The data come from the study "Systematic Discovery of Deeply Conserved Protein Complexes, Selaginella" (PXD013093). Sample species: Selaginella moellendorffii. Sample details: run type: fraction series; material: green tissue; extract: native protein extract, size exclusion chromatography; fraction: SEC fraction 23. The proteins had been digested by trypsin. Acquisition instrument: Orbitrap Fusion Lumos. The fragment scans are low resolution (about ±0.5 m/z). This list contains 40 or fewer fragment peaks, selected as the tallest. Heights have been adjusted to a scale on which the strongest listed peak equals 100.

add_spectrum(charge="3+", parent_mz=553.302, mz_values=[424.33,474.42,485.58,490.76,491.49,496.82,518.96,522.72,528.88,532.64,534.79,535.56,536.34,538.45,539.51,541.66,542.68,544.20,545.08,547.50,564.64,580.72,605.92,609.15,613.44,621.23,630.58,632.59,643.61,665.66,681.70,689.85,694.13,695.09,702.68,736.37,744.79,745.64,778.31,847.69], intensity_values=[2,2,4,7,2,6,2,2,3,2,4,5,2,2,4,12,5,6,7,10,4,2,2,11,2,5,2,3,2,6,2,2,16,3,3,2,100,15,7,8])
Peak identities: 474.42: y8^2+; 609.15: y11^2+; 694.13: y13^2+; 744.79: y14^2+; 547.50: precursor-H2O^3+
Sequences that fit:
#1 GITGLGLVSEVFNHSK	very high, 99%
PTMs: none | Formula: C74H120N20O23 | Calculated monoisotopic mass: 1656.8835 Da | Share of listed intensity explained: 49% | Bond coverage: 4 of 15 | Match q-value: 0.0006 | Observed mass: 1656.884 Da